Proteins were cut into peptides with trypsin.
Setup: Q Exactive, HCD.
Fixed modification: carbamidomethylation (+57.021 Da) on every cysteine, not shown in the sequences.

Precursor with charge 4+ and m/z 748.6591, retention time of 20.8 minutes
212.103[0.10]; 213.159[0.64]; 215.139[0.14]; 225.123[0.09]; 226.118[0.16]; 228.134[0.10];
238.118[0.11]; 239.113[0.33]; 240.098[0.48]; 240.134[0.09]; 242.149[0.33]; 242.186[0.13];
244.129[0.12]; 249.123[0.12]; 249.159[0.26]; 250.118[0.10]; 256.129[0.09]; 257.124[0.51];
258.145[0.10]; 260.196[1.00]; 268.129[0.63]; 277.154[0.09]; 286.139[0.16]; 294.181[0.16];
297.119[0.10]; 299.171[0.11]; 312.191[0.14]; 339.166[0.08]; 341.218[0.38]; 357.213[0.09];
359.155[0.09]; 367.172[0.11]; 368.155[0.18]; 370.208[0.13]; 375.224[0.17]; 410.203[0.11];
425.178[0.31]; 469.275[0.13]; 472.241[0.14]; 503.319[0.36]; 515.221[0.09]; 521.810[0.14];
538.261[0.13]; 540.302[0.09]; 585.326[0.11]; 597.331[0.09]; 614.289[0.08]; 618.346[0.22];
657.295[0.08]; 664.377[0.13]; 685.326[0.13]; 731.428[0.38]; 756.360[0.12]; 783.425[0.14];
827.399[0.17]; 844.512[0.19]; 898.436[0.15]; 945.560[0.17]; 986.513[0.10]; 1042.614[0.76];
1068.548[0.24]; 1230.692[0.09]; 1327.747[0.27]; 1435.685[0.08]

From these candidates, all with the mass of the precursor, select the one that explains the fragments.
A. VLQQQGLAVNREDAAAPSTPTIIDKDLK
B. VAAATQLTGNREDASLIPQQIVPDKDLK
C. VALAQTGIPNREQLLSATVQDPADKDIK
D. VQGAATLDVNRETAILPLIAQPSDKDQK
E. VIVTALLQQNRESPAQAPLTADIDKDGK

The answer is VLQQQGLAVNREDAAAPSTPTIIDKDLK, option A.

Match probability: 99%
Identified fragments:
y2 +LK 260.196
y3 +D 375.224
y4 +K 503.319
y5 +D 618.346
y6 +I 731.428
y7 +I 844.512
y8 +T 945.560
y9 +P 1042.614
y9++ 521.810
y11 +ST 1230.692
y12 +P 1327.747
y12++ 664.377
b2 +VL 213.159
b3 +Q 341.218
b4 +Q 469.275
b5 +Q 597.331
y2-H2O 242.186
y3-H2O 357.213
TI internal 215.139
APS-H2O internal 238.118
AAP internal 240.134
LQ internal 242.149
DK internal 244.129
APS internal 256.129
QQ internal 257.124
PST-H2O internal 268.129
PST internal 286.139
PTI-H2O internal 294.181
QGL internal 299.171
PTI internal 312.191
DKD internal 359.155
LQQ internal 370.208
IDKD internal 472.241
NRED internal 515.221
PTIID internal 540.302